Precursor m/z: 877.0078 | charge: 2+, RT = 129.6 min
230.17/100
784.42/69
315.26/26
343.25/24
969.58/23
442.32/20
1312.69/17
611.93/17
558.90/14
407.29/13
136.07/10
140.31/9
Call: [TMT6plex]-LVQSQALPPSSLQR, probability 0.60
Peak annotations:
230.17/100 [intact tag]
784.42/69 [y7]
315.26/26 [a1]
343.25/24 [b1]
969.58/23 [b7]
442.32/20 [b2]
1312.69/17 [?]
611.93/17 [?]
558.90/14 [?]
407.29/13 [?]
136.07/10 [?]
140.31/9 [?]

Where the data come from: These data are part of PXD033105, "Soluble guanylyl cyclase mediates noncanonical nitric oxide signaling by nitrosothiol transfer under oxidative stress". Organisms in this study: Mus musculus and Rattus norvegicus. Digestion protease: trypsin. Data were collected on Q Exactive HF.